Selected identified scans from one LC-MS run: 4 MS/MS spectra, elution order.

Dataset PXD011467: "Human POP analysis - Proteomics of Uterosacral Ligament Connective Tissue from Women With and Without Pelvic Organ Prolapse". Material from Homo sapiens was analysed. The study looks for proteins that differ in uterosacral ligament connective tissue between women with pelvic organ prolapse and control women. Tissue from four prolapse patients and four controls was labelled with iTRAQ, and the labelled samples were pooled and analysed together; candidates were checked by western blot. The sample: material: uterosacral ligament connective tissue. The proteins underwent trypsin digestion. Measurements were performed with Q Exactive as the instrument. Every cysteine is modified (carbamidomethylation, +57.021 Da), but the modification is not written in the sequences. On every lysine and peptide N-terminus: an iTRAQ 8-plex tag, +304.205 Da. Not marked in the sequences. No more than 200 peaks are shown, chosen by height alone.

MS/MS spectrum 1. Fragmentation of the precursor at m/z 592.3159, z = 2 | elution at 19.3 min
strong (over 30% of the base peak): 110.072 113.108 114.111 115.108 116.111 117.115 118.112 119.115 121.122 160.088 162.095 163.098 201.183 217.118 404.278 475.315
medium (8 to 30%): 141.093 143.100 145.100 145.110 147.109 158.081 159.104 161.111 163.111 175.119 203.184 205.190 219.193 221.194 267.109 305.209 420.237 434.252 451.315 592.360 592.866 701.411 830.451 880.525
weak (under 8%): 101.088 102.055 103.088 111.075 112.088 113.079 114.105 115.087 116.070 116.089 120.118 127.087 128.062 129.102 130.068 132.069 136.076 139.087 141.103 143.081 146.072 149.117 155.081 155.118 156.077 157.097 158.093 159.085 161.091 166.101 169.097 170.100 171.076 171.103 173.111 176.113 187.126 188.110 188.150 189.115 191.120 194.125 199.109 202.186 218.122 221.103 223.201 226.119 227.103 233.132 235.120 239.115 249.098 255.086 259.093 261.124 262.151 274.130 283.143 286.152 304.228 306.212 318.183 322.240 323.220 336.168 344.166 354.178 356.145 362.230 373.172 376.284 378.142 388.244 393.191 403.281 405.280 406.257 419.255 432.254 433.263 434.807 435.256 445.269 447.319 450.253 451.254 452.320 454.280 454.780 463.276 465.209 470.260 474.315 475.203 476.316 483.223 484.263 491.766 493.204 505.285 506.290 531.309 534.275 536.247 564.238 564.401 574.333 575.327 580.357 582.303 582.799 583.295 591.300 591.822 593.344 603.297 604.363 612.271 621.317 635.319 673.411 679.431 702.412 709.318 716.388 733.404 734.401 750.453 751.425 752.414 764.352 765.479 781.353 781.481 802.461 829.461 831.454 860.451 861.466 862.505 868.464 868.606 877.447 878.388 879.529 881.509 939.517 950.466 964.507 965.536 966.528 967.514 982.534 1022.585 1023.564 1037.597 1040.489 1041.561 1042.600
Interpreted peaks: 217.118 -> y2, 354.178 -> y3, 483.223 -> y4, 612.271 -> y5, 709.318 -> y6, 404.278 -> b1, 475.315 -> b2, 701.411 -> b4, 830.451 -> b5, 967.514 -> b6, 484.263 -> b6^2+, 102.055 -> y1-18, 199.109 -> y2-18, 336.168 -> y3-18, 465.209 -> y4-18, 376.284 -> a1, 447.319 -> a2, 802.461 -> a5, 939.517 -> a6, 356.145 -> int(PEE), 493.204 -> int(PEEH), 110.072 -> imm H, 113.108 -> reporter ion, 114.105 -> reporter ion, 114.111 -> reporter ion, 115.108 -> reporter ion, 116.111 -> reporter ion, 117.115 -> reporter ion, 118.112 -> reporter ion, 119.115 -> reporter ion, 120.118 -> reporter ion, 121.122 -> reporter ion, 111.075 -> imm H 13C, 218.122 -> y2 13C, 405.280 -> b1 13C, 476.316 -> b2 13C, 702.412 -> b4 13C, 831.454 -> b5 13C
Call: VAPEEHPT, 90%
Cleavages seen: 6 of 7

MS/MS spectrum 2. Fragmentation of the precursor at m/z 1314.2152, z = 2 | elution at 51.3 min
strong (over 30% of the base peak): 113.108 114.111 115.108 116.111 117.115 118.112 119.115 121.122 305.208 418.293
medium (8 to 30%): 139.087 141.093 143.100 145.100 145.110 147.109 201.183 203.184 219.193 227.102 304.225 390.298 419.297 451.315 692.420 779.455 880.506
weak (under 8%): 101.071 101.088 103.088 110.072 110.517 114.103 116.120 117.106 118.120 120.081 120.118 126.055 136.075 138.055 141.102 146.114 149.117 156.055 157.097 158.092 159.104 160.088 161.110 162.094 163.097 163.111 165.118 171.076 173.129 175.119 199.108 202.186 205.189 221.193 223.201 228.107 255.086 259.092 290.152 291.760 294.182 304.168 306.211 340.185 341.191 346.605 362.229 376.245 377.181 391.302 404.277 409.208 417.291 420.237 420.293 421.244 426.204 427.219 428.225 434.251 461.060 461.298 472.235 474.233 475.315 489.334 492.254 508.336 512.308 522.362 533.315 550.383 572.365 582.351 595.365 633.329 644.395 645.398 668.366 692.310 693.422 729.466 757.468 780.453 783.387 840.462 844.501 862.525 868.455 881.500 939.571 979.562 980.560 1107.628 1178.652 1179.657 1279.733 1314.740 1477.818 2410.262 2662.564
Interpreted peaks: 451.315 -> y1, 508.336 -> y2, 595.365 -> y3, 692.420 -> y4, 779.455 -> y5, 880.506 -> y6, 979.562 -> y7, 1107.628 -> y8, 1178.652 -> y9, 1279.733 -> y10, 418.293 -> b1, 644.395 -> b3, 757.468 -> b4, 844.501 -> b5, 939.571 -> b6-18, 390.298 -> a1, 340.185 -> int(PEI), 427.219 -> int(PEIS), 101.071 -> imm Q, 305.208 -> cleaved tag, 113.108 -> reporter ion, 114.103 -> reporter ion, 114.111 -> reporter ion, 115.108 -> reporter ion, 116.111 -> reporter ion, 116.120 -> reporter ion, 117.106 -> reporter ion, 117.115 -> reporter ion, 118.112 -> reporter ion, 118.120 -> reporter ion, 119.115 -> reporter ion, 120.118 -> reporter ion, 121.122 -> reporter ion, 306.211 -> cleaved tag 13C, 341.191 -> int(PEI) 13C, 391.302 -> a1 13C, 419.297 -> b1 13C, 428.225 -> int(PEIS) 13C, 645.398 -> b3 13C, 693.422 -> y4 13C, 780.453 -> y5 13C, 980.560 -> y7 13C, 1179.657 -> y9 13C
Call: IPEISIQDM[+15.9949]TAQVTSPSGK selected as M+1, 98%
Cleavages seen: 14 of 18

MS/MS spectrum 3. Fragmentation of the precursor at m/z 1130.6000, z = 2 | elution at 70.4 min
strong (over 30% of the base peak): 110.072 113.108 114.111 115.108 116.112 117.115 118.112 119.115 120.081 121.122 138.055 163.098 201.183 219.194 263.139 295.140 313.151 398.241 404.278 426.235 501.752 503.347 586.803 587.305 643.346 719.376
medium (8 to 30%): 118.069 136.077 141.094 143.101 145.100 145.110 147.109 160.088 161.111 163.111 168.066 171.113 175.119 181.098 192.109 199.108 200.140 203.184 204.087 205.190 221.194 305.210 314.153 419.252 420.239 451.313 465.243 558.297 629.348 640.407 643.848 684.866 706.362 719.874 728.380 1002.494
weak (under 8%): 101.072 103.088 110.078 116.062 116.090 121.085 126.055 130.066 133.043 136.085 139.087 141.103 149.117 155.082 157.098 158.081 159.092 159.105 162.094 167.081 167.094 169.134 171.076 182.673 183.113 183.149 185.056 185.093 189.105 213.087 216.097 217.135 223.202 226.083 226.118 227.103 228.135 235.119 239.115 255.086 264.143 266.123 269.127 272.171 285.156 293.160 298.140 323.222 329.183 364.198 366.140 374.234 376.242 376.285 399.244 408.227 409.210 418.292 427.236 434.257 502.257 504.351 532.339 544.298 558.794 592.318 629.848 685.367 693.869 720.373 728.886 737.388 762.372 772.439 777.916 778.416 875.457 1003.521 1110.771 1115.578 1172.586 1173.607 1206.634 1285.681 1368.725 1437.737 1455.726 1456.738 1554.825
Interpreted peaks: 263.139 -> y2, 404.278 -> b1, 503.347 -> b2, 640.407 -> b3, 1002.494 -> b6, 1115.578 -> b7, 1172.586 -> b8, 1285.681 -> b9, 643.346 -> b9^2+, 693.869 -> b10^2+, 737.388 -> b11^2+, 1368.725 -> b10-18, 684.866 -> b10-18^2+, 728.380 -> b11-18^2+, 1554.825 -> b12-18, 777.916 -> b12-18^2+, 376.285 -> a1, 295.140 -> int(PTN-18), 313.151 -> int(PTN), 329.183 -> int(TNI), 426.235 -> int(PTNI), 110.072 -> imm H, 133.043 -> imm C(cam), 305.210 -> cleaved tag, 113.108 -> reporter ion, 114.111 -> reporter ion, 115.108 -> reporter ion, 116.112 -> reporter ion, 117.115 -> reporter ion, 118.112 -> reporter ion, 119.115 -> reporter ion, 121.122 -> reporter ion, 264.143 -> y2 13C, 314.153 -> int(PTN) 13C, 427.236 -> int(PTNI) 13C, 504.351 -> b2 13C, 643.848 -> b9^2+ 13C, 685.367 -> b10-18^2+ 13C, 728.886 -> b11-18^2+ 13C, 778.416 -> b12-18^2+ 13C
Call: VVHCSDLGLTSVPTNIPF, 99%
Cleavages seen: 10 of 17

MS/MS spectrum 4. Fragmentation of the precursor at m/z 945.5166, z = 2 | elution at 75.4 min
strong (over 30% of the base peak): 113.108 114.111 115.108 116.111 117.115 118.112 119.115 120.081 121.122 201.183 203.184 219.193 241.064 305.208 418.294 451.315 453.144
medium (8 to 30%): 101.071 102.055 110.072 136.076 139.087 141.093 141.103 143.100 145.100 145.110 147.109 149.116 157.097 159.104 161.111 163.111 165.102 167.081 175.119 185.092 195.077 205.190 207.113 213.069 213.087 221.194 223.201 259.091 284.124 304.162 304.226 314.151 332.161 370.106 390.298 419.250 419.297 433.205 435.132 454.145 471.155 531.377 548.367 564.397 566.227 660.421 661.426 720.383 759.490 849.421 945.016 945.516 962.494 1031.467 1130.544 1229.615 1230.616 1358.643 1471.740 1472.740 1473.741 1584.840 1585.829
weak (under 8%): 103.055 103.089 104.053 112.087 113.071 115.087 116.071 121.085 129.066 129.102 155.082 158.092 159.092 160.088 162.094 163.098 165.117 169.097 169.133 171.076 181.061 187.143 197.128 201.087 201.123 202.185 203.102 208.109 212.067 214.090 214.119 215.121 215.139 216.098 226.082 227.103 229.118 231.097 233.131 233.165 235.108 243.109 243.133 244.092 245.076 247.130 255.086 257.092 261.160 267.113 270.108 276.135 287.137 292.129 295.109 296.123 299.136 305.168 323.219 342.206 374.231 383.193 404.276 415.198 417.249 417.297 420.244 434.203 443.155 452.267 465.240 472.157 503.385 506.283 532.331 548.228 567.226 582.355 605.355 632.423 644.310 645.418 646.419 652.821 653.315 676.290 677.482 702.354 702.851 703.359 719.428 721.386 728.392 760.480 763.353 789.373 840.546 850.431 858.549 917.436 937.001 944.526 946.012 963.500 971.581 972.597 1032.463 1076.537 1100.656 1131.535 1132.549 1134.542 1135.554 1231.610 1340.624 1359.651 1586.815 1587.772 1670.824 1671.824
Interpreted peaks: 175.119 -> y1, 304.162 -> y2, 433.205 -> y3, 548.228 -> y4, 676.290 -> y5, 789.373 -> y6, 917.436 -> y7, 1031.467 -> y8, 1130.544 -> y9, 1229.615 -> y10, 1358.643 -> y11, 1471.740 -> y12, 418.294 -> b1, 531.377 -> b2, 660.421 -> b3, 759.490 -> b4, 858.549 -> b5, 972.597 -> b6, 1100.656 -> b7, 158.092 -> y1-17, 287.137 -> y2-17, 415.198 -> y3-18, 1340.624 -> y11-18, 840.546 -> b5-18, 390.298 -> a1, 503.385 -> a2, 632.423 -> a3, 945.016 -> prec^2+, 101.071 -> imm Q, 102.055 -> imm E, 112.087 -> imm R-17, 113.108 -> reporter ion, 114.111 -> reporter ion, 115.108 -> reporter ion, 116.111 -> reporter ion, 117.115 -> reporter ion, 118.112 -> reporter ion, 119.115 -> reporter ion, 121.122 -> reporter ion, 305.168 -> y2 13C, 419.297 -> b1 13C, 661.426 -> b3 13C, 945.516 -> prec^2+ 13C, 946.012 -> prec^2+ 13C2, 1032.463 -> y8 13C, 1230.616 -> y10 13C, 1231.610 -> y10 13C2, 1359.651 -> y11 13C, 1472.740 -> y12 13C, 1473.741 -> y12 13C2
Call: ILEVVNQIQDEER selected as M+1, 99%
Cleavages seen: 12 of 12